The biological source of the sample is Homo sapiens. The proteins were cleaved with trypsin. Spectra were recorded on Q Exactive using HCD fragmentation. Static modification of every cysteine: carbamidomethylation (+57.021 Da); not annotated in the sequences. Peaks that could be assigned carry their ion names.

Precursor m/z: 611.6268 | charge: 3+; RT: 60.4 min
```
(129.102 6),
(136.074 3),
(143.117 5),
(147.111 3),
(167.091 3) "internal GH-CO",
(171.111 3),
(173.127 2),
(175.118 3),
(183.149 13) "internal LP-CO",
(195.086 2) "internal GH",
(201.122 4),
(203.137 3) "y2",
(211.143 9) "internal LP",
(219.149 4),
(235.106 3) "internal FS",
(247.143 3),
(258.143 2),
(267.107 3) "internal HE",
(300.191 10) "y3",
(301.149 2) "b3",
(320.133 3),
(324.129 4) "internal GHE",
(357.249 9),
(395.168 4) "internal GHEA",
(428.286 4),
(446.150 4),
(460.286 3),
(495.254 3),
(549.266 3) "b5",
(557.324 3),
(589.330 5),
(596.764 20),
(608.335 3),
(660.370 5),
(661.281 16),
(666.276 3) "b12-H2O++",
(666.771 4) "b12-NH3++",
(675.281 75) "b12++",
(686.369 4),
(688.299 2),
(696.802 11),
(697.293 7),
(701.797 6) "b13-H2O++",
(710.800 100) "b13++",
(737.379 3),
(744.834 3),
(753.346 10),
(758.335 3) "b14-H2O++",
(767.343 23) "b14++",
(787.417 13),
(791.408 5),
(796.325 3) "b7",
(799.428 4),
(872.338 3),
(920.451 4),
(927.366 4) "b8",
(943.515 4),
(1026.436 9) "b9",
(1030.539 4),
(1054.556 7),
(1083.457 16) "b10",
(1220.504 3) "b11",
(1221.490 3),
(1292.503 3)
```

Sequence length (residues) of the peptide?
Its length is 17 residues.

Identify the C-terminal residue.
Alanine, A.

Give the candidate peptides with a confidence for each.
KGDTFSCMVGHEALPLA (confidence 99%)

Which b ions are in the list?
b3, b5, b7, b8, b9, b10, b11, b12, b13 and b14.

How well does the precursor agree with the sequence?
The m/z should be 611.6272 in theory, so the error is -0.6 ppm.